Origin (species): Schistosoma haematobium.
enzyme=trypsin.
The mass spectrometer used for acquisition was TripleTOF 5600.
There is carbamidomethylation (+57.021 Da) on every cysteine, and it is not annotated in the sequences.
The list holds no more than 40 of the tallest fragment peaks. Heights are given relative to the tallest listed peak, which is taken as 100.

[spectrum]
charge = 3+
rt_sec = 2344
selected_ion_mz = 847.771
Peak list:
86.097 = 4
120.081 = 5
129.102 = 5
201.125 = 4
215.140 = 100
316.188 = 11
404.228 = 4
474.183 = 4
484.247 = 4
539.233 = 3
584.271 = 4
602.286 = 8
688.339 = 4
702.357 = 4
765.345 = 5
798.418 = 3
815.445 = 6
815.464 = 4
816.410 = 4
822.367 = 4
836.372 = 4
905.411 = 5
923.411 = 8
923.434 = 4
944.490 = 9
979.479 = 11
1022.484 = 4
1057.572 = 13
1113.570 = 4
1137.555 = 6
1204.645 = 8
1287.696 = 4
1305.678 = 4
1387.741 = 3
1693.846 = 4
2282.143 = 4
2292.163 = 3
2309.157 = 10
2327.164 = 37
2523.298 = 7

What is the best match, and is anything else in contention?
KQFGPGSIEIFTVSAYKEDQTPV 0.99

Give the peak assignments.
y2 = 215.140, b21 = 2327.164, b10 = 1057.572, y3 = 316.188, y8 = 979.479, b21-H2O = 2309.157, b9 = 944.490, b11 = 1204.645, y10 = 1137.555, b8 = 815.445, b2-H2O 2+ = 120.081, y7 = 816.410, b7 = 702.357, b12-H2O = 1287.696, b20 2+ = 1113.570, int(SI) = 201.125, immonium L/I = 86.097, b12 = 1305.678, int(EDQT) = 474.183, int(PGSIE) = 484.247, b3 = 404.228, b8-NH3 = 798.418, b13-NH3 = 1387.741

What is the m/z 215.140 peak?
Peak at m/z 215.140, assigned y2: the last 2 residues (PV), charge 1+.

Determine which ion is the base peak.
You are looking at y2 at m/z 215.140, which corresponds to the last 2 residues (PV), charge 1+.